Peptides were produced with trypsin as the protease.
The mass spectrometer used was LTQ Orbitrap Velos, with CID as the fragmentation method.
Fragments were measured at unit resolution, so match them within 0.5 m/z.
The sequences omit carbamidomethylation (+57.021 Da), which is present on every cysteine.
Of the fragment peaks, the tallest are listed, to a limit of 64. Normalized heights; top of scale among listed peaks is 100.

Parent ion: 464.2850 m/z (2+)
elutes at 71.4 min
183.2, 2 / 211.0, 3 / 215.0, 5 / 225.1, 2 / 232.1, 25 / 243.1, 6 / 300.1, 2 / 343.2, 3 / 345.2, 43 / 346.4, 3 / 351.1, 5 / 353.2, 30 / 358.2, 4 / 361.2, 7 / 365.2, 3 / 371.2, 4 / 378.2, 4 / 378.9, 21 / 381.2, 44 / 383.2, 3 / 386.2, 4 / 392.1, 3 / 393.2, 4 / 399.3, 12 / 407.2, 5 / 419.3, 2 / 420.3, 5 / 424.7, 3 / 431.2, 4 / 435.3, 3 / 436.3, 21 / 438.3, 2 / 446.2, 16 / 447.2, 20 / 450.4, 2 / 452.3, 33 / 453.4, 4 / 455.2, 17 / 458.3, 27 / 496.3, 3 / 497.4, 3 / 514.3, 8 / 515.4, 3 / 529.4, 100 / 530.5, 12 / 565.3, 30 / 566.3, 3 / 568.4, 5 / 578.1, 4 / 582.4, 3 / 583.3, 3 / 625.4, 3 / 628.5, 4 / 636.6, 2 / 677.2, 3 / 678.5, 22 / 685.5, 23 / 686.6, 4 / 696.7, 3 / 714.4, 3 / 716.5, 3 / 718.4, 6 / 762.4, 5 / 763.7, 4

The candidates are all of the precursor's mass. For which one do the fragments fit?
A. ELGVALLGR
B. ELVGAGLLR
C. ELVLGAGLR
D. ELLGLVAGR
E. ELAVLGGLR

Final answer: A, ELGVALLGR.

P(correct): 99%
Annotation: 225.1 = b_2-H2O | 232.1 = y_2 | 243.1 = b_2 | 300.1 = b_3 | 345.2 = y_3 | 381.2 = b_4-H2O | 399.3 = b_4 | 452.3 = b_5-H2O | 453.4 = b_5-H2O isotope | 455.2 = prec-H2O²⁺ | 458.3 = y_4 | 529.4 = y_5 | 530.5 = y_5 isotope | 565.3 = b_6-H2O | 566.3 = b_6-H2O isotope | 583.3 = b_6 | 628.5 = y_6 | 678.5 = b_7-H2O | 685.5 = y_7 | 686.6 = y_7 isotope